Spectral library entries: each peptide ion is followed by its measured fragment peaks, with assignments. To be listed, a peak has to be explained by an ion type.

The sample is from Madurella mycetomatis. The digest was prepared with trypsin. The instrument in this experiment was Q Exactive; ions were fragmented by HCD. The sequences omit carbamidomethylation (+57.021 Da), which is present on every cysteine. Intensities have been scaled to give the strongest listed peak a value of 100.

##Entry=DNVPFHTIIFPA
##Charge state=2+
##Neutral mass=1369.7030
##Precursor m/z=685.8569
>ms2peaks
- 187.108|100 "y2"
- 202.082|3 "a2"
- 212.067|3 "b2-H2O"
- 213.051|4 "b2-NH3"
- 215.139|5 "int TI"
- 217.134|8 "int PF-CO"
- 230.077|26 "b2"
- 239.114|7 "int HT"
- 245.129|6 "int PF"
- 285.134|9 "int FH"
- 329.147|5 "b3"
- 334.177|11 "y3"
- 352.196|4 "int HTI"
- 382.188|10 "int PFH"
- 483.234|8 "int PFHT"
- 596.319|11 "int PFHTI"
- 682.330|6 "a6"
- 709.408|7 "int PFHTII"
- 710.324|9 "b6"
- 793.362|11 "b7-H2O"
- 811.371|15 "b7"
- 906.452|13 "b8-H2O"
- 907.441|9 "b8-NH3"
- 924.455|13 "b8"
- 1037.543|8 "b9"
$$$$
How sure: confident

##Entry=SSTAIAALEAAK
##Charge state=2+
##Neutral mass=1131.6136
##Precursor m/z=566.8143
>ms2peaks
- 147.076|17 "a2"
- 147.113|24 "y1"
- 157.061|14 "b2-H2O"
- 175.071|12 "b2"
- 200.139|7 "y2-H2O"
- 201.123|14 "y2-NH3"
- 218.150|28 "y2"
- 256.165|46 "int AIA"
- 258.109|80 "b3-H2O"
- 268.166|14 "int TAI-H2O"
- 272.124|11 "int EAA"
- 276.119|13 "b3"
- 286.177|5 "int TAI"
- 289.187|49 "y3"
- 296.160|5 "int ALE-H2O"
- 314.172|36 "int ALE"
- 327.203|20 "int AIAA"
- 329.145|47 "b4-H2O"
- 347.155|17 "b4"
- 357.213|13 "int TAIA"
- 385.207|39 "int AALE"
- 400.217|14 "y4-H2O"
- 418.230|31 "y4"
- 531.313|23 "y5"
- 602.353|49 "y6"
- 673.387|100 "y7"
- 786.471|49 "y8"
- 857.508|23 "y9"
- 958.558|8 "y10"
$$$$
How sure: confident

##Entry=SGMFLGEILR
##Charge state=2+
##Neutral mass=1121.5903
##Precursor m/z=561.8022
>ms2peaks
- 143.118|9 "int LG-CO"
- 158.092|8 "y1-NH3"
- 171.113|8 "int LG"
- 175.119|35 "y1"
- 233.164|22 "int FL-CO"
- 261.161|7 "int FL"
- 271.176|13 "y2-NH3"
- 276.101|30 "b3"
- 288.202|13 "y2"
- 300.156|22 "int LGE"
- 384.259|5 "y3-NH3"
- 401.285|14 "y3"
- 447.224|6 "int FLGE"
- 587.350|100 "y5"
- 700.434|58 "y6"
- 847.505|54 "y7"
$$$$
How sure: confident